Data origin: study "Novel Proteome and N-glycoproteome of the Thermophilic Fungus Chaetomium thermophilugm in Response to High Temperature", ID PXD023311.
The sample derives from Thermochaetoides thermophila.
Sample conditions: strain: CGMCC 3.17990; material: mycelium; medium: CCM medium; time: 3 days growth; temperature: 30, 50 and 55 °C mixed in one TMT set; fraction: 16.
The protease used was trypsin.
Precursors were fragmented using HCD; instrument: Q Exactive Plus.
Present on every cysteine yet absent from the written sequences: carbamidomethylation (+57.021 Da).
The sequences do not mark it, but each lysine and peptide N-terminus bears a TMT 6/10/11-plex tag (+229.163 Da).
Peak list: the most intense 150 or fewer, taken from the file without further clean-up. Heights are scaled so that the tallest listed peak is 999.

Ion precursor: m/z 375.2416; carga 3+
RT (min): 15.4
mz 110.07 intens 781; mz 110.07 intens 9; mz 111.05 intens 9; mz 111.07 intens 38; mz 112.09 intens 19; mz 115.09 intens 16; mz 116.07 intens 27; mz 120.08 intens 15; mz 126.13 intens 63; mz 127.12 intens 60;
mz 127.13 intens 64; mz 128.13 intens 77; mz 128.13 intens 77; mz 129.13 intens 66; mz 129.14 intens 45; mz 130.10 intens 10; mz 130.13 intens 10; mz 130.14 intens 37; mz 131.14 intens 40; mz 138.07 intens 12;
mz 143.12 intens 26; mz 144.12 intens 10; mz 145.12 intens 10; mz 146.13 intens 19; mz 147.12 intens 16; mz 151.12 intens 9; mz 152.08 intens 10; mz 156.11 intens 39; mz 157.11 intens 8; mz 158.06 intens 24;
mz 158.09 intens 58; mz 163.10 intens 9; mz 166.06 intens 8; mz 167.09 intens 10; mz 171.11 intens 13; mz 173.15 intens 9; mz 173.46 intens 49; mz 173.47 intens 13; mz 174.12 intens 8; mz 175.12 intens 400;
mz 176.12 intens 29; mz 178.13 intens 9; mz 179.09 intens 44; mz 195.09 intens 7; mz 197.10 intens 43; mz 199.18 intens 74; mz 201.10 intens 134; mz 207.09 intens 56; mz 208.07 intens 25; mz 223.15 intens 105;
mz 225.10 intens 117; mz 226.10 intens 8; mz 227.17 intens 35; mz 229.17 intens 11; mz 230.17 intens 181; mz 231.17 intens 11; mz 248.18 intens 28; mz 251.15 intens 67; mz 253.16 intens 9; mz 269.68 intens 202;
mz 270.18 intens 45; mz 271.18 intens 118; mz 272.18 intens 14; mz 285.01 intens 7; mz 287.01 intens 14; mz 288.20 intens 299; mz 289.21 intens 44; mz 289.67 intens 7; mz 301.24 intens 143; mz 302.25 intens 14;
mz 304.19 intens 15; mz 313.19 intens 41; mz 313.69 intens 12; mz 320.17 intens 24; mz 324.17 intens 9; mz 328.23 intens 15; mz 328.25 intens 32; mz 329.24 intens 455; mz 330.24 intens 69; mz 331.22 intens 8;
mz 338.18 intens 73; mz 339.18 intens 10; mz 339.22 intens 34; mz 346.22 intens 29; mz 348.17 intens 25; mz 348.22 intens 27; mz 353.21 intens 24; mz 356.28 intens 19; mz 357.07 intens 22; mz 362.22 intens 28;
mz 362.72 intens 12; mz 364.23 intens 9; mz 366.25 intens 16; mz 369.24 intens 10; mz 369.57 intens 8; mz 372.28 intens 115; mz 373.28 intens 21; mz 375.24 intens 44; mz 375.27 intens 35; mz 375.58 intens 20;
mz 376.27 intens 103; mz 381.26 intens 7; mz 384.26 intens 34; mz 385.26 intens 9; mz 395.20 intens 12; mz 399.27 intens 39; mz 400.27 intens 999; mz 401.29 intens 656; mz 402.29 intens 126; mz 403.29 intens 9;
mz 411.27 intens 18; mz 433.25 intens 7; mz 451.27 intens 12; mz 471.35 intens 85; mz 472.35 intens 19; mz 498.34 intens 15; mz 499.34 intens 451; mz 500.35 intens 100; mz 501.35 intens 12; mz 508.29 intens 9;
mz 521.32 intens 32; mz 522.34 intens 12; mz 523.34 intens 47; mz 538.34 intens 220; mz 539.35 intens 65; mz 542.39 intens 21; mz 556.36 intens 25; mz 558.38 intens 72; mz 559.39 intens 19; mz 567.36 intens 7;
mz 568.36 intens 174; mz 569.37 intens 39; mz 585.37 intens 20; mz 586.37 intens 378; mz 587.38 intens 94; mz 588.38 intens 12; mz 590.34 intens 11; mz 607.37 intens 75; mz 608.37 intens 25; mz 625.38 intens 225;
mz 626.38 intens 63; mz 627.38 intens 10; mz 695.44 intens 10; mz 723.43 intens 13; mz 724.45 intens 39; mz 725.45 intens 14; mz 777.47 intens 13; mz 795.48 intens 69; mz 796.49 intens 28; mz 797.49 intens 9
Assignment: VAVSHILR (99%)
Modifications: only the fixed ones
Formula: C48[13C]4H91N14[15N]O12
Monoisotopic mass: 1122.7076 Da
Cleavages seen: 7 of 7
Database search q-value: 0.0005
Protein: G domain-containing protein (CTHT_0071850, G0SFR6)
Species: Chaetomium thermophilum
Observed mass: 1122.703 Da
Fragment ions:
400.27 → b2+
110.07 → imm. H
401.29 → y3+
329.24 → b1+
499.34 → b3+
175.12 → y1+
586.37 → b4+
288.20 → y2+
625.38 → y5+
538.34 → y4+
269.68 → y4++
230.17 → whole tag
568.36 → b4-H2O+
301.24 → a1+
402.29 → y3+ 13C
271.18 → y2-NH3+
225.10 → int SH
372.28 → a2+
223.15 → int HI-CO
500.35 → b3+ 13C
587.38 → b4+ 13C
471.35 → a3+
128.13 → reporter ion
128.13 → reporter ion
607.37 → y5-H2O+
199.18 → int IL-CO
338.18 → int SHI
558.38 → a4+
795.48 → y7+
330.24 → b1+ 13C
251.15 → int HI
129.13 → reporter ion
539.35 → y4+ 13C
127.13 → reporter ion
626.38 → y5+ 13C
126.13 → reporter ion
127.12 → reporter ion
158.09 → y1-NH3+
207.09 → int SH-H2O
129.14 → reporter ion
270.18 → y4++ 13C
375.24 → prec+++
289.21 → y2+ 13C
197.10 → int SH-CO
313.19 → y5++
131.14 → reporter ion
724.45 → y6+
569.37 → b4-H2O+ 13C
111.07 → imm. H 13C
130.14 → reporter ion
227.17 → int IL
384.26 → y3-NH3+
521.32 → y4-NH3+
176.12 → y1+ 13C
362.22 → b5++
796.49 → y7+ 13C
143.12 → int AV-CO
608.37 → y5-H2O+ 13C
320.17 → int SHI-H2O
353.21 → b5-H2O++
373.28 → a2+ 13C
375.58 → prec+++ 13C
112.09 → imm. R-NH3
559.39 → a4+ 13C
472.35 → a3+ 13C
304.19 → y5-H2O++
272.18 → y2-NH3+ 13C
302.25 → a1+ 13C
725.45 → y6+ 13C
171.11 → int AV
723.43 → b5+
777.47 → y7-H2O+
395.20 → int AVSH
451.27 → int SHIL
501.35 → b3+ 13C2
588.38 → b4+ 13C2
313.69 → y5++ 13C
362.72 → b5++ 13C
231.17 → whole tag 13C
369.24 → prec-H2O+++
695.44 → a5+
130.13 → reporter ion
627.38 → y5+ 13C2
339.18 → int SHI 13C
324.17 → int VSH
403.29 → y3+ 13C2
364.23 → int HIL
385.26 → y3-NH3+ 13C
797.49 → y7+ 13C2
226.10 → int SH 13C
157.11 → y1-H2O+
369.57 → prec-H2O+++ 13C